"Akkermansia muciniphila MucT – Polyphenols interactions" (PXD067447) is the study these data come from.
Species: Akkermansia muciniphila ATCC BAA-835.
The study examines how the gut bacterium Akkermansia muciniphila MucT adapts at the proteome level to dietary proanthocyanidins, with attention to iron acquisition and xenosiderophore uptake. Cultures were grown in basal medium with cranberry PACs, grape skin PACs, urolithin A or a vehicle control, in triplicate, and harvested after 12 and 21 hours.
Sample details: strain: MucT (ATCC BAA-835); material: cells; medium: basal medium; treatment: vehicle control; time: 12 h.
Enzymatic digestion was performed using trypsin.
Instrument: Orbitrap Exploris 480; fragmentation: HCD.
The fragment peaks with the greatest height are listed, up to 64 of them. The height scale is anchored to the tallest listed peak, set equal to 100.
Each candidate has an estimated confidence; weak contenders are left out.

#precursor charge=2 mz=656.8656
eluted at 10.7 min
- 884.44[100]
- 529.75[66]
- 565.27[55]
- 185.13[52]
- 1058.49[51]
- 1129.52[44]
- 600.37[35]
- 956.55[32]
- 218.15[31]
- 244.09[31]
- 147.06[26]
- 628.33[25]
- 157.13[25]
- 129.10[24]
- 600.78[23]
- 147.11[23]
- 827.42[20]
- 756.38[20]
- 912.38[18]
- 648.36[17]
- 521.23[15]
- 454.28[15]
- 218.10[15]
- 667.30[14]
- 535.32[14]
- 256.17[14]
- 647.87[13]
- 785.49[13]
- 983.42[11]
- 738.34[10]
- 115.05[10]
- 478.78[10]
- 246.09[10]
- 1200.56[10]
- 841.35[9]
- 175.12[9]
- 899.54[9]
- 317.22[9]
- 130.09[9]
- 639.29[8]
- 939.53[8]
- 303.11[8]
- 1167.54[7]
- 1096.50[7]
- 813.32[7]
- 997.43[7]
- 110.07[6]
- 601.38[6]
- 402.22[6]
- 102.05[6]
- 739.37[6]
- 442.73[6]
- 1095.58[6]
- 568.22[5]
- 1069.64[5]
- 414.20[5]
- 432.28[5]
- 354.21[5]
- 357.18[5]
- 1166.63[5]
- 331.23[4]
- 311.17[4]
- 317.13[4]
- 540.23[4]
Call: GGELGNGKPATLAK
Certainty: firm, 99%
Other contenders: none
Modifications: none | Calculated monoisotopic mass: 1311.7147 Da | Precursor error: +1.5 ppm | Share of listed intensity explained: 26% | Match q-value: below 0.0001 | Organism: Akkermansia muciniphila | Order taken from the database: G7-K8, P9-A10
What each peak is: 102.05 -> imm(E) | 115.05 -> b2 | 129.10 -> y1-H2O | 130.09 -> y1-NH3 | 147.11 -> y1 | 218.15 -> y2 | 244.09 -> b3 | 331.23 -> y3 | 354.21 -> internal-GKPA | 357.18 -> b4 | 414.20 -> b5 | 432.28 -> y4 | 478.78 -> y10++ | 535.32 -> y11++ | 600.37 -> y6 | 785.49 -> y8 | 939.53 -> y10-NH3 | 956.55 -> y10 | 1069.64 -> y11 | 1095.58 -> b12